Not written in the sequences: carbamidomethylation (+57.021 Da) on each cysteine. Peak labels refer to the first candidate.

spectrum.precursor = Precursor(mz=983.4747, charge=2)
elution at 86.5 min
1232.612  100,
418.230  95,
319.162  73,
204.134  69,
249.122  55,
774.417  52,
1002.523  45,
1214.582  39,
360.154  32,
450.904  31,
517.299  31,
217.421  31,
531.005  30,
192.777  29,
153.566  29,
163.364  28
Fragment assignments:
* 204.13 = y2
* 319.16 = y3
* 418.23 = y4
* 517.30 = y5
* 774.42 = y7
* 1002.52 = y9
* 1232.61 = y11
* 360.15 = b3-H2O
* 249.12 = a2
Putative peptide: EFTENLTEEVWAVVDGK (strong, 90%)
Modifications: none
Calculated mass: 1964.9367 Da
Error: -1.0 ppm
Explained intensity: 72%
Bond coverage: 7 of 16
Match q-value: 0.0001
Protein: ABC transporter domain-containing protein (ASPBRDRAFT_29354, A0A1L9UKX1)
Protein positions: 977-993
Taxon: Aspergillus brasiliensis
Neutral mass: 1964.935 Da
Stretches of unproven order: E1-L6, T7-E8, E9-V10, W11-A12, G16-K17

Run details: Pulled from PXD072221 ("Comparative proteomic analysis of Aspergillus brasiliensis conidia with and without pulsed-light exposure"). Species of origin: Aspergillus brasiliensis CBS 101740. The protein sample was treated with trypsin for digestion. Source instrument: Q Exactive HF.